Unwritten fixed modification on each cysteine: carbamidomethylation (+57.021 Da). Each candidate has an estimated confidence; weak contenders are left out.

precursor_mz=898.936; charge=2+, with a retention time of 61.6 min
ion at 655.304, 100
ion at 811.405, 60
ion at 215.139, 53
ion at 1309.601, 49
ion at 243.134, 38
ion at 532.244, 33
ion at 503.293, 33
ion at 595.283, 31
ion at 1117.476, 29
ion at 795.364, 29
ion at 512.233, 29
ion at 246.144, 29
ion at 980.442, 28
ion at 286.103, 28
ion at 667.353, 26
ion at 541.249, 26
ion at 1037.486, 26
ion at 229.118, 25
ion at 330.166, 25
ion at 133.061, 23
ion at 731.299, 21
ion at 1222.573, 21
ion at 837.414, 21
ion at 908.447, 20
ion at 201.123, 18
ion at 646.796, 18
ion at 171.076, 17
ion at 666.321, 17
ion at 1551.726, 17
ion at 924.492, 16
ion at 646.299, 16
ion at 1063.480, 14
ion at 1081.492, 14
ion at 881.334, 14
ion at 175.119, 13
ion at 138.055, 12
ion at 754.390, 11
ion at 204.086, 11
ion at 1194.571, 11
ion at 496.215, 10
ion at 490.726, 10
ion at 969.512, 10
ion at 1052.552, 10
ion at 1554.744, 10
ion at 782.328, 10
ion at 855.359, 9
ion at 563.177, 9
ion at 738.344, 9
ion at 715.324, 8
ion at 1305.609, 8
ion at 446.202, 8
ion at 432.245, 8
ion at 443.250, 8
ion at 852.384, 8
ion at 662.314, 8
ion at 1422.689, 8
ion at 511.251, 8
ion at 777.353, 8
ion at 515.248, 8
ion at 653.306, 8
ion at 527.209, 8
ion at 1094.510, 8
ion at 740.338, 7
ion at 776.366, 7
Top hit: IEPSSSHVAEGQTLDLN 99%
Molecular formula: C75H121N21O30
Calculated monoisotopic mass: 1795.8588 Da
Explained intensity: 34%
Cleavages seen: 10 of 16
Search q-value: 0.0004
Protein match: Basement membrane-specific heparan sulfate proteoglycan core protein (HSPG2, P98160)
Location: 2156-2172
Taxon: Homo sapiens
Neutral mass: 1795.857 Da
Stretches of unproven order: I1-E2, P3-H7, L14-D15
Ions assigned: 215.139 = a2, 243.134 = b2, 595.283 = PSSSHV internal, 246.144 = y2, 1037.486 = b10, 229.118 = y2-NH3, 330.166 = TLD internal, 133.061 = y1, 1222.573 = b12, 837.414 = b8, 908.447 = b9, 1551.726 = b15, 1194.571 = a12, 496.215 = PSSSH internal, 1554.744 = y15, 738.344 = b7, 1305.609 = b13-H2O, 443.250 = TLDL internal, 662.314 = b13++, 653.306 = b13-H2O++, 1094.510 = b11, 776.366 = b15++

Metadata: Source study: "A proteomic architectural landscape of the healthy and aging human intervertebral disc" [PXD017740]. organism=Homo sapiens. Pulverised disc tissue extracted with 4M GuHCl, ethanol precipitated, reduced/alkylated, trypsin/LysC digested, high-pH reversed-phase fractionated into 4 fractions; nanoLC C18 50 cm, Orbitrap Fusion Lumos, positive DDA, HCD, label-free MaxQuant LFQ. Conditions of this sample: material: intervertebral disc; extract: 4M guanidine hydrochloride extract, tryptic peptides; fraction: high pH reversed-phase fraction 2. Protease used: trypsin. Spectra were acquired by HCD fragmentation; the instrument was Orbitrap Fusion Lumos.